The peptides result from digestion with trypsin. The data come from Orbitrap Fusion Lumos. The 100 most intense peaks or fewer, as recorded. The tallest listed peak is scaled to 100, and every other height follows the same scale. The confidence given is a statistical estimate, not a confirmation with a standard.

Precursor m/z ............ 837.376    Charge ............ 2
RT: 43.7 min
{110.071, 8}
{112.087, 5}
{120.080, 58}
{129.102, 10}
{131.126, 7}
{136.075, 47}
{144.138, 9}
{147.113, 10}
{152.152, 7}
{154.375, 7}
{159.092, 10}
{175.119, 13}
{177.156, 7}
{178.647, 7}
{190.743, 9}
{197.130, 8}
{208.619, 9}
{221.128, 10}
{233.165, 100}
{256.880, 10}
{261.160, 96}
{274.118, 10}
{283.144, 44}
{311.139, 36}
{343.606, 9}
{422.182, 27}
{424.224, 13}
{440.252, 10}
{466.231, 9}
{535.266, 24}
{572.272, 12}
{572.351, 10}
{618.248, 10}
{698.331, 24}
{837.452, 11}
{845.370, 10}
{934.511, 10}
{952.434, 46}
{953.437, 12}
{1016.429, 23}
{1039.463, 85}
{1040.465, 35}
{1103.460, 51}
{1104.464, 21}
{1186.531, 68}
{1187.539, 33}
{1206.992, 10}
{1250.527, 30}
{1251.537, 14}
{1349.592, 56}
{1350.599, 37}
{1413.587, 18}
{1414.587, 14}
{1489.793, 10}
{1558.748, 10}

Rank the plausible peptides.
IFYFSGNM[Oxidation]YLC[Carbamidomethyl]SR, probability 0.99

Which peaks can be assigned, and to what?
175.119 y1
422.182 y3
535.266 y4
698.331 y5
845.370 y6
1016.429 y8
1103.460 y9
1250.527 y10
1413.587 y11
261.160 b2
424.224 b3
952.434 y8-CH4SO
1039.463 y9-CH4SO
1186.531 y10-CH4SO
1349.592 y11-CH4SO
233.165 a2
283.144 FY-CO internal
311.139 FY internal
112.087 imm. R-NH3
120.080 imm. F
136.075 imm. Y
953.437 y8-CH4SO+i
1040.465 y9-CH4SO+i
1104.464 y9+i
1187.539 y10-CH4SO+i
1251.537 y10+i
1350.599 y11-CH4SO+i
1414.587 y11+i

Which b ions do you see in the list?
b2 and b3.

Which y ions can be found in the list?
y1, y3, y4, y5, y6, y8, y9, y10 and y11.

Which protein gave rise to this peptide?
Uncharacterized protein (CUC04_06410, A0A2G9IH31), residues 1077 to 1089; it is shared, with other genes numbering 1.

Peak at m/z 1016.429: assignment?
m/z 1016.429 is due to y8, that is, the last 8 residues (GNMYLCSR), charge 1+.